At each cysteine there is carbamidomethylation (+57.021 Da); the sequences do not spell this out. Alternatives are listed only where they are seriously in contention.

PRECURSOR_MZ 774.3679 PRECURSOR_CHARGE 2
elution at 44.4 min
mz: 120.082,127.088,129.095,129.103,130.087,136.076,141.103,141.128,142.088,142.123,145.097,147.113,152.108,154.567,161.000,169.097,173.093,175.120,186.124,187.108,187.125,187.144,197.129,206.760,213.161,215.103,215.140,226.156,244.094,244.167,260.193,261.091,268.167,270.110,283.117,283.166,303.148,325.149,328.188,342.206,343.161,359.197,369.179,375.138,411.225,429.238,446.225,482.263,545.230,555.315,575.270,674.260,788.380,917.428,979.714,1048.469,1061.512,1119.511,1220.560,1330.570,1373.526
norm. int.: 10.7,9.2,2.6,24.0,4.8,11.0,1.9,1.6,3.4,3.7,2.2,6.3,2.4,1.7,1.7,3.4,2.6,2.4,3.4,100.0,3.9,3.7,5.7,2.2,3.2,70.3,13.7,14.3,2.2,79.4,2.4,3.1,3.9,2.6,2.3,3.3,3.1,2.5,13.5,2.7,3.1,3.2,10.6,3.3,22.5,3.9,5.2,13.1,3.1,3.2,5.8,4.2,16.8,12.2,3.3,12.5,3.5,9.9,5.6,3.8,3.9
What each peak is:
147.113  y1
244.167  y2
359.197  y3
446.225  y4
575.270  y5
788.380  y7
917.428  y8
1048.469  y9
1119.511  y10
1220.560  y11
215.103  b2
328.188  b3
429.238  b4
129.103  y1-H2O
130.087  y1-NH3
226.156  y2-H2O
411.225  b4-H2O
482.263  b5-H2O
187.108  a2
145.097  int(TA-CO)
173.093  int(TA)
187.144  int(LT-CO)
197.129  int(LT-H2O)
213.161  int(VL)
215.140  int(LT)
244.094  int(EN)
261.091  int(ME)
343.161  int(ENV)
375.138  int(MEN)
Leading candidate: DVLTAMENVESDPK, 0.99
Molecular formula: C64H106N16O26S
Calculated monoisotopic mass: 1546.7185 Da
Mass error: +1.8 ppm
Explained intensity: 79%
Backbone bonds with an ion: 11 of 13
Source protein: RING-type E3 ubiquitin-protein ligase PPIL2 (PPIL2, Q13356)
Measured neutral mass: 1546.721 Da

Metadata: The sample analysed here came from Homo sapiens. Fragmentation type: HCD.